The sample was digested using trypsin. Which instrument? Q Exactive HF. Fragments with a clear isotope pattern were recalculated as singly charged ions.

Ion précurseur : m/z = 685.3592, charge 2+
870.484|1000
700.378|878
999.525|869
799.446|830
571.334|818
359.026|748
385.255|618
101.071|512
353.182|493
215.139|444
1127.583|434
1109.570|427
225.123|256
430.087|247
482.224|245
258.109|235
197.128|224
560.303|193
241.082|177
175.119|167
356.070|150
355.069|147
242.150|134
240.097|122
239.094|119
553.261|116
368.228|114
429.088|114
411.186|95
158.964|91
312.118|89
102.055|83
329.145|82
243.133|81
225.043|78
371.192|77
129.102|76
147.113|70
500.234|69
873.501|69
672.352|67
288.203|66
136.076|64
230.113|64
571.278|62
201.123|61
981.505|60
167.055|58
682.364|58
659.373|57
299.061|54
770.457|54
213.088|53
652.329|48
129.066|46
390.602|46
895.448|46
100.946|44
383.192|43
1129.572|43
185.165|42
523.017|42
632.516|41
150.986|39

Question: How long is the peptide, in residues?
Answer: 11 residues.

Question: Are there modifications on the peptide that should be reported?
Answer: The answer is no.

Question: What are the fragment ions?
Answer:
- 175.119: y1+ +R
- 288.203: y2+ +L
- 385.255: y3+ +P
- 571.334: y4+ +W
- 700.378: y5+ +E
- 799.446: y6+ +V
- 870.484: y7+ +A
- 999.525: y8+ +E
- 1127.583: y9+ +Q
- 243.133: b2+ +EL
- 371.192: b3+ +Q
- 500.234: b4+ +E
- 368.228: y3-NH3+
- 682.364: y5-H2O+
- 981.505: y8-H2O+
- 1109.570: y9-H2O+
- 225.123: b2-H2O+
- 353.182: b3-H2O+
- 482.224: b4-H2O+
- 553.261: b5-H2O+
- 652.329: b6-H2O+
- 102.055: a1+
- 215.139: a2+
- 230.113: int QE-CO
- 240.097: int QE-H2O
- 242.150: int LQ
- 258.109: int QE
- 329.145: int QEA
- 101.071: imm(Q)

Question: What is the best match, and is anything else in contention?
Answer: ELQEAVEWPLR [0.99]

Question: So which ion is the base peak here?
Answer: That peak, m/z 870.484, is y7+: the last 7 residues (AVEWPLR), charge 1+.

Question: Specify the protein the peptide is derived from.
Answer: AAA family ATPase, CDC48 subfamily protein (cdc48-6, A0A060HU21), residues 461 to 471.